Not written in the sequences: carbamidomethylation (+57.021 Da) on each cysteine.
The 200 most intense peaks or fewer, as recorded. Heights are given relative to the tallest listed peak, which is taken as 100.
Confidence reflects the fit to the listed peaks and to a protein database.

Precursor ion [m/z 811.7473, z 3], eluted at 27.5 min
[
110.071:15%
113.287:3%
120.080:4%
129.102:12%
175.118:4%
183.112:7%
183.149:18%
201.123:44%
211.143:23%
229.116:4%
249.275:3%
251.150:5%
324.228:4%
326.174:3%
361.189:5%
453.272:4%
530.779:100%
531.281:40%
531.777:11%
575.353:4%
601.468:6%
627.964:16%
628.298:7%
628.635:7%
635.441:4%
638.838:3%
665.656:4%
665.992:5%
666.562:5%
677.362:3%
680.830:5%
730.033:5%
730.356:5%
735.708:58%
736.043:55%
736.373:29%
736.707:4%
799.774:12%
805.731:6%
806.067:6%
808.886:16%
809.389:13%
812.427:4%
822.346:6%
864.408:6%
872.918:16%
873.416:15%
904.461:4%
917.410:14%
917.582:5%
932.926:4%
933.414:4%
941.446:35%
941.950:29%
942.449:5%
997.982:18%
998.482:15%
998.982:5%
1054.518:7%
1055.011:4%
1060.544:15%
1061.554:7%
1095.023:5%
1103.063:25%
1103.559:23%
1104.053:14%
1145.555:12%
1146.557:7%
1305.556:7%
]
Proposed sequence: EVPLLHQQQGQDPLERENFR
Reliability: 99%
Chemical formula: C105H165N33O34
Precursor mass error: +0.2 ppm
Share of listed intensity explained: 78%
Protein's organism: Homo sapiens
Neutral mass: 2432.220 Da
Residues the ladder does not order: E1-V2, G10-D12, P13-E15, R16-F19
Fragment annotation: 175.118 y1, 361.189 y5^2, 1060.544 y8, 530.779 y8^2, 680.830 y11^2, 808.886 y13^2, 872.918 y14^2, 941.446 y15^2, 997.982 y16^2, 1054.518 y17^2, 1103.063 y18^2, 735.708 y18^3, 229.116 b2, 326.174 b3, 864.408 y14-NH3^2, 932.926 y15-NH3^2, 201.123 a2, 805.731 precursor-H2O^3, 183.149 int. PL-CO, 211.143 int. PL, 251.150 int. LH, 324.228 int. PLL, 110.071 Imm-H, 120.080 Imm-F, 531.281 y8^2 M+1, 736.043 y18^3 M+1, 736.373 y18^3 M+2, 736.707 y18^3 M+3, 806.067 precursor-H2O^3 M+1, 809.389 y13^2 M+1, 873.416 y14^2 M+1, 941.950 y15^2 M+1, 942.449 y15^2 M+2, 998.482 y16^2 M+1, 998.982 y16^2 M+2, 1055.011 y17^2 M+1, 1061.554 y8 M+1, 1103.559 y18^2 M+1, 1104.053 y18^2 M+2

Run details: Species sampled: Homo sapiens. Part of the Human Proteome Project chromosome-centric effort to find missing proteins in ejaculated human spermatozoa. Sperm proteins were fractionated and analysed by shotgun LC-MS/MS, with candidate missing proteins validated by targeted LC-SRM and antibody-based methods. The sample: material: ejaculated spermatozoa. Digestion was done with trypsin. Fragment ions were generated by HCD.